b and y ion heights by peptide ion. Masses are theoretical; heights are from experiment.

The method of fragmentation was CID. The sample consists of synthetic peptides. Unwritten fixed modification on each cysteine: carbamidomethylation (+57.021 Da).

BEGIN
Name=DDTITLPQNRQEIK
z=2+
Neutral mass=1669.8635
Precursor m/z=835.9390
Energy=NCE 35
(260.197, 3) <y2>; (332.109, 4) <b3>
(445.193, 3) <b4>; (506.780, 6) <y8^2>
(517.298, 1) <y4>; (546.241, 7) <b5>
(563.322, 5) <y9^2>; (613.846, 12) <y10^2>
(641.823, 9) <b11^2>; (659.325, 4) <b6>
(670.388, 7) <y11^2>; (673.399, 3) <y5>
(706.344, 2) <b12^2>; (720.912, 73) <y12^2>
(778.426, 44) <y13^2>; (787.442, 5) <y6>
(884.436, 6) <b8>; (915.501, 2) <y7>
(1012.553, 100) <y8>; (1125.637, 11) <y9>
(1154.580, 2) <b10>; (1226.685, 14) <y10>
(1282.639, 2) <b11>; (1411.681, 16) <b12>
(1524.765, 7) <b13>
END

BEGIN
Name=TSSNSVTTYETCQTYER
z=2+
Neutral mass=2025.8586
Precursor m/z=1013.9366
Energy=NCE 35
(304.162, 2) <y2>; (390.162, 2) <b4>
(467.225, 9) <y3>; (477.194, 4) <b5>
(568.273, 16) <y4>; (576.262, 10) <b6>
(625.261, 4) <y9^2>; (675.785, 2) <y10^2>
(677.310, 4) <b7>; (696.331, 16) <y5>
(775.843, 3) <y12^2>; (778.358, 5) <b8>
(819.359, 1) <y13^2>; (856.362, 28) <y6>
(876.381, 3) <y14^2>; (919.897, 5) <y15^2>
(941.421, 10) <b9>; (957.409, 53) <y7>
(1070.464, 4) <b10>; (1086.452, 74) <y8>
(1171.511, 4) <b11>; (1249.515, 58) <y9>
(1331.542, 2) <b12>; (1350.563, 42) <y10>
(1451.611, 100) <y11>; (1459.601, 6) <b13>
(1550.679, 10) <y12>; (1560.648, 6) <b14>
(1637.711, 7) <y13>; (1723.712, 3) <b15>
(1852.754, 4) <b16>
END

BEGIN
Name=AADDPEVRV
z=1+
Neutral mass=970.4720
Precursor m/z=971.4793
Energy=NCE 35
(274.187, 1) <y2>; (373.256, 15) <y3>
(599.351, 100) <y5>; (698.299, 1) <b7>
(714.378, 15) <y6>; (854.400, 2) <b8>
END

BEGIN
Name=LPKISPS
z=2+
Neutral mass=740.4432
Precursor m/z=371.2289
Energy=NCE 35
(203.103, 20) <y2>; (211.144, 8) <b2>
(290.135, 4) <y3>; (314.687, 100) <y6^2>
(318.708, 19) <b6^2>; (339.239, 2) <b3>
(452.323, 5) <b4>; (531.314, 27) <y5>
(539.355, 21) <b5>; (628.366, 84) <y6>
END

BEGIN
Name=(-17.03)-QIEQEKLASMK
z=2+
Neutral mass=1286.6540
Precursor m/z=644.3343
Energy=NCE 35
(225.123, 13) <b2>; (278.153, 22) <y2>
(339.204, 2) <y6^2>; (354.166, 24) <b3>
(365.185, 57) <y3>; (370.185, 8) <b6^2>
(403.726, 2) <y7^2>; (426.727, 3) <b7^2>
(436.222, 83) <y4>; (462.245, 4) <b8^2>
(467.755, 22) <y8^2>; (482.225, 21) <b4>
(505.761, 5) <b9^2>; (532.276, 37) <y9^2>
(549.307, 92) <y5>; (571.282, 4) <b10^2>
(588.818, 3) <y10^2>; (611.267, 44) <b5>
(677.401, 100) <y6>; (739.362, 6) <b6>
(806.444, 85) <y7>; (852.446, 42) <b7>
(923.483, 34) <b8>; (934.503, 23) <y8>
(1010.515, 14) <b9>; (1063.545, 7) <y9>
(1141.556, 10) <b10>
END